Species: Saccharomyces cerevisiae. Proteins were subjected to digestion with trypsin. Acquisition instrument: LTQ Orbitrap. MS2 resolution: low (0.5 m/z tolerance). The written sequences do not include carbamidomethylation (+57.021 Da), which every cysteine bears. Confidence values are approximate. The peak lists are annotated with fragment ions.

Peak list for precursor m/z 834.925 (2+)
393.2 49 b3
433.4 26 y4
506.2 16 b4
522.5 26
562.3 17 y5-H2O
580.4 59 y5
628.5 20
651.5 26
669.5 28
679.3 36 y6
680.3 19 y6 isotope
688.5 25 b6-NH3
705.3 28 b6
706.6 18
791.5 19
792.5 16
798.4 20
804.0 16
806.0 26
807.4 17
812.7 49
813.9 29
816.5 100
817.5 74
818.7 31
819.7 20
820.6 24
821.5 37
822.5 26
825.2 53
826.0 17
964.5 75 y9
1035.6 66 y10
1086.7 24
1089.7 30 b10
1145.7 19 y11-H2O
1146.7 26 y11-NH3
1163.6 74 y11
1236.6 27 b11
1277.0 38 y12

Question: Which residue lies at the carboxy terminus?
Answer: Lysine, symbol K.

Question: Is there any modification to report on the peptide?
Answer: Modifications to report: none.

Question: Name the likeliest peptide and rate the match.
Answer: NFMIQAGDIVFGTQK
Confidence: 99%
Next best: none

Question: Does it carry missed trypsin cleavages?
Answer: Zero.

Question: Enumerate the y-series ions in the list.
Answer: y4, y5, y6, y9, y10, y11 and y12.

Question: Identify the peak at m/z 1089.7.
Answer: Ion: b10. m/z: 1089.7. Corresponds to the first 10 residues (NFMIQAGDIV), charge 1+.